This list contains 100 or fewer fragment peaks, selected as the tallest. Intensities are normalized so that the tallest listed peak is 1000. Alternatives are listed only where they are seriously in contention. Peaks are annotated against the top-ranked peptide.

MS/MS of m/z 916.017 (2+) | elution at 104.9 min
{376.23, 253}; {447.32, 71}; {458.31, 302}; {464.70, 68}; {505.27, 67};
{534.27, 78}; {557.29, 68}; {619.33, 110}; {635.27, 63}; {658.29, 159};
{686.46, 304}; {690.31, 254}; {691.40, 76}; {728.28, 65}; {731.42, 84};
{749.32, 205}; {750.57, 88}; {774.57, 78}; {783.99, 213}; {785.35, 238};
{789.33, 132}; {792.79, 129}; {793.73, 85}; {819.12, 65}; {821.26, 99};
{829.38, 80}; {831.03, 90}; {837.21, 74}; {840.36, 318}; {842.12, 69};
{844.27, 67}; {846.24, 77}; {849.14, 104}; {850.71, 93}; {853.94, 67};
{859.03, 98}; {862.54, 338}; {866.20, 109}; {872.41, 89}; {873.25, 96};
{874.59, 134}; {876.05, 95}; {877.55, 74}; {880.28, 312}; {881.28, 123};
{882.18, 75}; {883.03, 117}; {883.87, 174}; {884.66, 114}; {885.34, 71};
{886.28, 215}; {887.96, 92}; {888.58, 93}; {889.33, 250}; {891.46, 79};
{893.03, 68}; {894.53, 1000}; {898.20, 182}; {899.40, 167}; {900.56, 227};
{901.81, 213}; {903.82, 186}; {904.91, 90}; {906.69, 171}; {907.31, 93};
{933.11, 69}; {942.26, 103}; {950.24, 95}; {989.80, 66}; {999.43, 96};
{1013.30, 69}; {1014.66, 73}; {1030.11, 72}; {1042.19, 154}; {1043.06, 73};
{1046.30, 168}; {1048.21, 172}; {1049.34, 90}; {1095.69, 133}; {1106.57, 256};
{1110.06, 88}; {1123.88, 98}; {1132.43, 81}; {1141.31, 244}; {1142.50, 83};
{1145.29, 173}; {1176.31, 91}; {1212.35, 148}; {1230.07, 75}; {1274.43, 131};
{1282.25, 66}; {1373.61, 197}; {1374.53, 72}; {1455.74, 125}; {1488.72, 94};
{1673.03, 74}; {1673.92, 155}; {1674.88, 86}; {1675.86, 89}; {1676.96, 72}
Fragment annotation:
y1 376.23
b2 458.31
y2 505.27
b3 557.29
y3 619.33
a4 658.29
b4 686.46
y4 690.31
y4 isotope 691.40
b5 785.35
y5 789.33
y7 1046.30
y9 1274.43
y10 1373.61
y10 isotope 1374.53
b11 1455.74
y11 1488.72
Possible identities:
1. [+229.1629]-LDVEVEQVANEK[+229.1629] - 0.99
PTMs: a TMT 6/10/11-plex tag on the N-terminus and a TMT 6/10/11-plex tag on K12; Monoisotopic mass: 1830.0140 Da; Bonds covered: 10 of 11; Precursor neutral mass: 1830.019 Da; Residues the ladder does not order: E6-Q7

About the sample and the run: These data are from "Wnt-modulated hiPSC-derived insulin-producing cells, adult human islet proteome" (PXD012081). The sample is from Homo sapiens. Digestion of the proteins employed trypsin. Mass spectrometer Orbitrap Fusion, fragmentation CID. Fragments were measured at unit resolution, so match them within 0.5 m/z.